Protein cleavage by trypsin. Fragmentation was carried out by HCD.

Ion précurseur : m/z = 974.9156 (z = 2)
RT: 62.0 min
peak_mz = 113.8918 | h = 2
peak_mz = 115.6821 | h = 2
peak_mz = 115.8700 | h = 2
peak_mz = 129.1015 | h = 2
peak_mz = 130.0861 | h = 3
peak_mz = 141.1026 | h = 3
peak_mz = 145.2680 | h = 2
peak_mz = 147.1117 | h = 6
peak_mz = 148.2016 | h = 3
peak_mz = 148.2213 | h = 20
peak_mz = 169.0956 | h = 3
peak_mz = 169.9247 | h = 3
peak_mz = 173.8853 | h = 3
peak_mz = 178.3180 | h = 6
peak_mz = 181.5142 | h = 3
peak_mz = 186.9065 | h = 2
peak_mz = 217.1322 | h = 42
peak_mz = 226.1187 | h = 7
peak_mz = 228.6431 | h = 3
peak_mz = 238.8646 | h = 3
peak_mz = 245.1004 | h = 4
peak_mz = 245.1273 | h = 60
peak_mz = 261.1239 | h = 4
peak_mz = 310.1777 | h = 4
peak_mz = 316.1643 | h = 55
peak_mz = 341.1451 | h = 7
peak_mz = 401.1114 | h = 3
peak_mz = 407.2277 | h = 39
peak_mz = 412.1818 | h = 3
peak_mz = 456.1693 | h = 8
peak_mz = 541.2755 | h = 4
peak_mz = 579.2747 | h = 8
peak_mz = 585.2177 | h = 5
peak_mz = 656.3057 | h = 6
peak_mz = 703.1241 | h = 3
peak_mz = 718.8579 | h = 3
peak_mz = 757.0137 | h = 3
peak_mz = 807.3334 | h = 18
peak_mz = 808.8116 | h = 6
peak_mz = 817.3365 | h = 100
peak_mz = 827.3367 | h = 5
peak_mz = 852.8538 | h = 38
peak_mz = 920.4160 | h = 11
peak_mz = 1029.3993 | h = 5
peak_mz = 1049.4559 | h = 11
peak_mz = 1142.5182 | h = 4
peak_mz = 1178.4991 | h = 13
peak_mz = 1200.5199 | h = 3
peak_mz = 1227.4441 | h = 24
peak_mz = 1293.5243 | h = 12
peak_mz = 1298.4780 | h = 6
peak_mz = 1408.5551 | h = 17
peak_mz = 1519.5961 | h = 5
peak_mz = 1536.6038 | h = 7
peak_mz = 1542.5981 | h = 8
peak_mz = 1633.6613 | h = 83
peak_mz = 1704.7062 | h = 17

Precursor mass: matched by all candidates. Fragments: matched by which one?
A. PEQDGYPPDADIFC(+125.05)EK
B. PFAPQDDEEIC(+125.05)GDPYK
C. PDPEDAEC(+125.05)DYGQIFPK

The answer is PFAPQDDEEIC(+125.05)GDPYK, option B.

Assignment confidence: 99%
Fragment assignments:
y1-H2O	129.1015
y1-NH3	130.0861
internal-AP-CO	141.1026
y1	147.1117
internal-AP	169.0956
a2	217.1322
internal-PQ	226.1187
b2	245.1273
internal-PY	261.1239
y2	310.1777
b3	316.1643
internal-PQD	341.1451
internal-C(+125.05)GD	401.1114
y3	407.2277
internal-APQD	412.1818
internal-PQDD	456.1693
b5	541.2755
y5	579.2747
b6	656.3057
y6	807.3334
y13²⁺	817.3365
y14²⁺	852.8538
y7	920.4160
y8	1049.4559
y9	1178.4991
y10	1293.5243
y11	1408.5551
y12-NH3	1519.5961
y12	1536.6038
b13	1542.5981
y13	1633.6613
y14	1704.7062